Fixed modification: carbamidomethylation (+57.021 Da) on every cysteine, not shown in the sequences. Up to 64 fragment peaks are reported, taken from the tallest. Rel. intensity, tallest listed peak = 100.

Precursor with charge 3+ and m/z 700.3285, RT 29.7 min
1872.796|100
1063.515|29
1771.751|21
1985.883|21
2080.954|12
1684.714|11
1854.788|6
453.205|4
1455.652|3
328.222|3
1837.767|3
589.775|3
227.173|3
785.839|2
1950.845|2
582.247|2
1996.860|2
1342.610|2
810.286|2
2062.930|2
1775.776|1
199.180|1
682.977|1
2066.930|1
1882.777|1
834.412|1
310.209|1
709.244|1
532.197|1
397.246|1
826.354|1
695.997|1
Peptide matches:
* ILTSNDNYDPDRIEYDR (99%)
Modifications: none; Theoretical neutral mass: 2097.9603 Da; Mass error: +1.6 ppm; Share of listed intensity explained: 86%; Backbone bonds with an ion: 10 of 16; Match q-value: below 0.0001; Source protein: Outer membrane protein assembly factor BamA (bamA, A0A0H3C9L0); Protein positions: 222-238; Organism: Caulobacter vibrioides; Measured neutral mass: 2097.964 Da
Fragment ions: 199.180 a2, 227.173 b2, 310.209 b3-H2O, 328.222 b3, 397.246 b4-H2O, 453.205 y3, 582.247 y4, 589.775 y9++, 785.839 y12++, 834.412 y6-NH3, 1063.515 y8, 1455.652 y11, 1684.714 y13, 1771.751 y14, 1854.788 y15-H2O, 1872.796 y15, 1985.883 y16

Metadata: Biological source: Caulobacter vibrioides NA1000. Proteins were cut into peptides with trypsin. What were the spectra measured on? timsTOF Pro.